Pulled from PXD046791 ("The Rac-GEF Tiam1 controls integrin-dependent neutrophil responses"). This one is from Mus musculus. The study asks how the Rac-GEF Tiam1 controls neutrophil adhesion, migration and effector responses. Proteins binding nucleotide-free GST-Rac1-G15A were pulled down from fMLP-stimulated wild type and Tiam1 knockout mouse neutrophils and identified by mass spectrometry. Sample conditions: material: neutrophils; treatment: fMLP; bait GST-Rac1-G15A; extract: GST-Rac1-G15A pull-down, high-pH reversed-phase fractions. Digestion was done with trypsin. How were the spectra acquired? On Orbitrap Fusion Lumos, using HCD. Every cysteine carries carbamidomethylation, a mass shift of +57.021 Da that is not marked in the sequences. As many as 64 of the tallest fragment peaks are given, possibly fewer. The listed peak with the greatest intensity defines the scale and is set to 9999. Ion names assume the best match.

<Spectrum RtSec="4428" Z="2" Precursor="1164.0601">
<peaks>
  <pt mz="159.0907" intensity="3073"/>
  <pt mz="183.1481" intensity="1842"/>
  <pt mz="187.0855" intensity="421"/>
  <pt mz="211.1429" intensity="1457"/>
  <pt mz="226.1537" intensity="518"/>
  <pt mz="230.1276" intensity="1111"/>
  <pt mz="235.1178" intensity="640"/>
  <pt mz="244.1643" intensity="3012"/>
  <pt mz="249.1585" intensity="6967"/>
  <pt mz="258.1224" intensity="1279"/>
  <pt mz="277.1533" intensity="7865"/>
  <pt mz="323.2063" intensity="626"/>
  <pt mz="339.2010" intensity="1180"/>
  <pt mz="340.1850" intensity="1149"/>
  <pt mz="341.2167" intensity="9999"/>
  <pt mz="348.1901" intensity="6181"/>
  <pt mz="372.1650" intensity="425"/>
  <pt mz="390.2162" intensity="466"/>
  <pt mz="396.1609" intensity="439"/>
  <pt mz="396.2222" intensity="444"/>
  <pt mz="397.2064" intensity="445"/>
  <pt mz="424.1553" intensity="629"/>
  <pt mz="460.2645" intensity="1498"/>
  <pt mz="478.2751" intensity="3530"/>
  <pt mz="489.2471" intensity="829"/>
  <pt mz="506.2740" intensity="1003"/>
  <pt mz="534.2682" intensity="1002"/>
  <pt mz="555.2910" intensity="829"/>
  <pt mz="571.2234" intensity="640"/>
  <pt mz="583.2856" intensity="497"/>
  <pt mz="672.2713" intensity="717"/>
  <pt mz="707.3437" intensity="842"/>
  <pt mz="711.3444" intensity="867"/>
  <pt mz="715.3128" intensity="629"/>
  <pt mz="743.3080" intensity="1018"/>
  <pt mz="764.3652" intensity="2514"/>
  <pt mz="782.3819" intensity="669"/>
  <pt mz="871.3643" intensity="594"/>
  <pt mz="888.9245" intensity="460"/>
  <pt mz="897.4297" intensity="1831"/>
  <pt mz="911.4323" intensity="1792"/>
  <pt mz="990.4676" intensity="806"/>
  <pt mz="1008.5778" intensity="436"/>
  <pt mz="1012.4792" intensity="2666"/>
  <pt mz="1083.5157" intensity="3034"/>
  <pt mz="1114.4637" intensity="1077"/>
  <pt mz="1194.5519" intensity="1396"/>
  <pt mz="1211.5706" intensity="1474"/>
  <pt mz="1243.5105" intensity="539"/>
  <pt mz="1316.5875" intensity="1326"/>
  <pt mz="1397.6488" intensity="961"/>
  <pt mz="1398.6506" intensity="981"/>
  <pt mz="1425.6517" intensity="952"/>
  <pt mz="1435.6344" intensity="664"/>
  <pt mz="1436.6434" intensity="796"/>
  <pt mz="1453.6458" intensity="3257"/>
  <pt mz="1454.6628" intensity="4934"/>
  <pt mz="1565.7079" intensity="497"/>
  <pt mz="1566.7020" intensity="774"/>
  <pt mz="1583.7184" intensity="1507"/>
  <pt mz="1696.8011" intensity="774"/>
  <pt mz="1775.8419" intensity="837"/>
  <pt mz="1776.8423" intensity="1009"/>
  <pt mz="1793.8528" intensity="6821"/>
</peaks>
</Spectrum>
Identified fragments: 244.1643: y2 | 341.2167: y3 | 478.2751: y4 | 707.3437: y7 | 764.3652: y8 | 911.4323: y9 | 1012.4792: y10 | 1083.5157: y11 | 1211.5706: y12 | 1397.6488: y13 | 1454.6628: y14 | 1583.7184: y15 | 1696.8011: y16 | 1793.8528: y17 | 897.4297: y17^2+ | 990.4676: y18^2+ | 277.1533: b2 | 348.1901: b3 | 534.2682: b4 | 226.1537: y2-H2O | 323.2063: y3-H2O | 460.2645: y4-H2O | 1194.5519: y12-NH3 | 1565.7079: y15-H2O | 1566.7020: y15-NH3 | 1775.8419: y17-H2O | 888.9245: y17-NH3^2+ | 249.1585: a2 | 506.2740: a4 | 183.1481: internal-PL-CO | 211.1429: internal-PL | 230.1276: internal-AW-CO | 235.1178: internal-HP | 258.1224: internal-AW | 340.1850: internal-PLQ[Deamidated] | 372.1650: internal-GWQ | 397.2064: internal-PLQ[Deamidated]G | 583.2856: internal-PLQ[Deamidated]GW | 711.3444: internal-PLQ[Deamidated]GWQ | 159.0907: imm. W | 1398.6506: y13 13C | 1776.8423: y17-H2O 13C
ID: YIAWPLQ[Deamidated]GWQATFGGGDHPPK (confidence 0.99)
PTMs: deamidation on Q7
Share of listed intensity explained: 83%
Bond coverage: 16 of 20
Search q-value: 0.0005
Species: Schistosoma japonicum
Observed mass: 2326.106 Da